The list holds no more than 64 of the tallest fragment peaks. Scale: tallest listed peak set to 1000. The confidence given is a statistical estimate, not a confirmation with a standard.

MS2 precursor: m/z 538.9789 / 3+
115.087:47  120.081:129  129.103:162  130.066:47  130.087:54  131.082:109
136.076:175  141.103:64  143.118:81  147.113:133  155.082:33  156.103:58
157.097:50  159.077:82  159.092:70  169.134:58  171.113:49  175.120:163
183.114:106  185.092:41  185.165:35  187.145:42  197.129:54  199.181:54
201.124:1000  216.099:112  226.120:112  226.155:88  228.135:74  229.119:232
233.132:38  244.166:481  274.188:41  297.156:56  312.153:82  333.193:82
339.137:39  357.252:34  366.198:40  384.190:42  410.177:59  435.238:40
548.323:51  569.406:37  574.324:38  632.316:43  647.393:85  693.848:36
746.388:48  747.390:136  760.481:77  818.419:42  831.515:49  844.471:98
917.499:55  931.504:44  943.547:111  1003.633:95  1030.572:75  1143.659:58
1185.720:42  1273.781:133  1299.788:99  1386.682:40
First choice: DISPQAPTHVLVIPK
Certainty: very strong, 99%
PTMs: none
Formula: C74H123N19O21
Monoisotopic mass: 1613.9141 Da
Bond coverage: 7 of 14
From protein: HIT-like protein (SRIMR7_27430, A0ABY3ZBR8)
Protein positions: 35-49
Neutral mass: 1613.915 Da
Fragment ions:
115.087:47(none)  120.081:129(none)  129.103:162(y(1)-H2O)  130.066:47(none)  130.087:54(y(1)-NH3)  131.082:109(none)
136.076:175(none)  141.103:64(none)  143.118:81(none)  147.113:133(y(1))  155.082:33(none)  156.103:58(none)
157.097:50(none)  159.077:82(none)  159.092:70(none)  169.134:58(none)  171.113:49(none)  175.120:163(none)
183.114:106(none)  185.092:41(none)  185.165:35(none)  187.145:42(none)  197.129:54(none)  199.181:54(none)
201.124:1000(a(2))  216.099:112(none)  226.120:112(none)  226.155:88(y(2)-H2O)  228.135:74(none)  229.119:232(b(2))
233.132:38(none)  244.166:481(y(2))  274.188:41(none)  297.156:56(internal PQA)  312.153:82(none)  333.193:82(none)
339.137:39(none)  357.252:34(y(3))  366.198:40(none)  384.190:42(internal SPQA)  410.177:59(none)  435.238:40(internal PTHV)
548.323:51(internal PTHVL)  569.406:37(y(5))  574.324:38(none)  632.316:43(internal PQAPTH)  647.393:85(internal PTHVLV)  693.848:36(none)
746.388:48(none)  747.390:136(none)  760.481:77(none)  818.419:42(none)  831.515:49(none)  844.471:98(none)
917.499:55(none)  931.504:44(none)  943.547:111(none)  1003.633:95(y(9))  1030.572:75(none)  1143.659:58(none)
1185.720:42(none)  1273.781:133(none)  1299.788:99(y(12))  1386.682:40(none)

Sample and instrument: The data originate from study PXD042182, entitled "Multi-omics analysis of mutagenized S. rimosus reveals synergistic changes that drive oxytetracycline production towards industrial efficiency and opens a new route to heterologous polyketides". Sample: Streptomyces rimosus subsp. rimosus. Digestion of the proteins employed trypsin. Analysis was carried out on Q Exactive HF. Peaks come from MaxQuant's processed lists, in which most multiply charged fragments are given as 1+.